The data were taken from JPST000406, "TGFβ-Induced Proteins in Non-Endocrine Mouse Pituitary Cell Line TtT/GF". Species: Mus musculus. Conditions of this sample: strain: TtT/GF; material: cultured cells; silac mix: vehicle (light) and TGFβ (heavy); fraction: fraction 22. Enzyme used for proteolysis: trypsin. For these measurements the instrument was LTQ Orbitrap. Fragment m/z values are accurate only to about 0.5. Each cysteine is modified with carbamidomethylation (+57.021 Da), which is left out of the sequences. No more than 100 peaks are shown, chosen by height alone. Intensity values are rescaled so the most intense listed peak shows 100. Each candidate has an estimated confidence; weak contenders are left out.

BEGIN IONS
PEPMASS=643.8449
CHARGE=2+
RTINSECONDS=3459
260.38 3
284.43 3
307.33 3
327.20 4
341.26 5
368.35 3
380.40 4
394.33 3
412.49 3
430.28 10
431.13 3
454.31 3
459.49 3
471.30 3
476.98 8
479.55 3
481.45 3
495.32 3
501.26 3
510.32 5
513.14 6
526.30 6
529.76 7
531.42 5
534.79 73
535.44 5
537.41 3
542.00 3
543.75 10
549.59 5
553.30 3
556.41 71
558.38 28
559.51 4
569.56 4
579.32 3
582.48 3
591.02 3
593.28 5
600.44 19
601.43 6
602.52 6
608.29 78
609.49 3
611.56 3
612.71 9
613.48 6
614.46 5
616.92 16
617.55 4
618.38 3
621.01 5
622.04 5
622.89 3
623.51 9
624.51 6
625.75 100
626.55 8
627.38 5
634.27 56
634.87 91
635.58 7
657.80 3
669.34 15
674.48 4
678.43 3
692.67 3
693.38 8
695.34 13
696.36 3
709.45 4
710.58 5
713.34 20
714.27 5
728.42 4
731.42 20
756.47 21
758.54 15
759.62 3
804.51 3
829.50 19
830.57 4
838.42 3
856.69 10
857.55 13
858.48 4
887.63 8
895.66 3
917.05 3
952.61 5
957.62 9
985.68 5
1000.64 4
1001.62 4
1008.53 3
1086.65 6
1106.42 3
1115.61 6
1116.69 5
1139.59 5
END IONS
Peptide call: VTTQTSLPMFR[Label:13C(6)]
ID confidence: 0.99
Could also be: n/a
Modified residues: a heavy SILAC label on R11 | Calculated mass: 1285.6796 Da | Mass error: -3.4 ppm | Intensity explained: 37% | From protein: Sorting nexin-1 (Snx1, Q9WV80) | Protein positions: 167-177 | Taxon: Mus musculus
Identified fragments: 634.87 parent-H2O++; 534.79 y9-H2O++; 556.41 y4; 756.47 y6; 731.42 b7; 713.34 b7-H2O; 600.44 b6-H2O; 669.34 y5; 857.55 y7; 543.75 y9++; 430.28 b4; 601.43 b6-H2O M+1; 1086.65 y9; 714.27 b7-H2O M+1; 858.48 y7 M+1; 431.13 b4 M+1